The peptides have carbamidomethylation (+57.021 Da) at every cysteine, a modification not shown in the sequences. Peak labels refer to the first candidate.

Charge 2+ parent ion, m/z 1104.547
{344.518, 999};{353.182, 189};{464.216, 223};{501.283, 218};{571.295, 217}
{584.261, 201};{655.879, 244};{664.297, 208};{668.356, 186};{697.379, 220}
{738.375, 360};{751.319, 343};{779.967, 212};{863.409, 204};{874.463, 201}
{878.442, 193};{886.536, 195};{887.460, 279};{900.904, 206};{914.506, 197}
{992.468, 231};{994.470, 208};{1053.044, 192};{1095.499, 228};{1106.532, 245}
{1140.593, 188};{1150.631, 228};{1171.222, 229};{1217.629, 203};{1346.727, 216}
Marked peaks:
464.216 → y4
664.297 → y6
751.319 → y7
992.468 → y9
863.409 → y16^2
887.460 → b9
353.182 → b4-NH3
668.356 → b7-NH3
Candidate sequences:
1. QGALIAMAMVMVQISEASDSR: fairly high, 90%
Molecular formula: C91H158N26O31S3 | Monoisotopic mass: 2207.0748 Da | Cleavages seen: 6 of 20 | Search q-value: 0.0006

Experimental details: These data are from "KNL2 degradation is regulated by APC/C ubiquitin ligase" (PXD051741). Species sampled: Arabidopsis thaliana. Experimental condition: extract: IgG bead affinity purification, in-gel tryptic digest. Enzymatic digestion was performed using trypsin. Acquisition was done on maXis.